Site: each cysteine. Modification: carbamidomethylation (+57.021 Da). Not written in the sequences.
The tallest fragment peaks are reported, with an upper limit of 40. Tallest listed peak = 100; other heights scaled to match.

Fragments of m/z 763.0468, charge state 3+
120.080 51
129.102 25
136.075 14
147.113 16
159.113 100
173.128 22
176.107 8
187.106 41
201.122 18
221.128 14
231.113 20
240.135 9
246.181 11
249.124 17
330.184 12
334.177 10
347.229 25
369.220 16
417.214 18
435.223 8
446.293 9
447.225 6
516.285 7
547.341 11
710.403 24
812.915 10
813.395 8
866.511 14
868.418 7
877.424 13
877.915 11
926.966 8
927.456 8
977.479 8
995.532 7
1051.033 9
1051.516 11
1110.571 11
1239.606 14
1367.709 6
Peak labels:
ion	m/z
imm(F)	120.080
y1-H2O+	129.102
imm(Y)	136.075
y1+	147.113
a2+	159.113
int TV-CO	173.128
b2+	187.106
int TV	201.122
int FT-CO	221.128
int FT-H2O	231.113
y2+	246.181
int FT	249.124
b3+	334.177
y3+	347.229
b4-H2O+	417.214
b4+	435.223
y4+	446.293
b5-H2O+	516.285
y5+	547.341
y6+	710.403
y15++	812.915
y8+	866.511
y16-H2O++	868.418
y16++	877.424
y17++	926.966
y18++	977.479
y9+	995.532
y19++	1051.033
y10+	1110.571
y11+	1239.606
y12+	1367.709
Candidates, best first:
* SVFTVEGAEKEDEGVYTVTVK, secure, 99%
Modified residues: none | Molecular formula: C101H159N23O37 | Calculated mass: 2286.1267 Da | Precursor error: -3.6 ppm | Explained intensity: 87% | Bonds covered: 16 of 20 | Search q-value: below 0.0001 | Observed mass: 2286.119 Da | Order taken from the database: S1-V2, G7-E9, G14-V15

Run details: Source organism: Rattus norvegicus. The study asks how sympathetic neurons affect cardiomyocyte network dynamics and conduction, using neonatal rat cardiomyocyte monocultures and sympathetic stellate neuron–cardiomyocyte co-cultures. Label-free proteomics compared co-cultures with myocyte monocultures. Only the co-culture runs are in this set. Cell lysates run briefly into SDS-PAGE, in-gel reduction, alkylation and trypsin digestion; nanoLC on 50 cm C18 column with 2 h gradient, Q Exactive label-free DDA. Digest: trypsin. Instrument for these spectra: Q Exactive.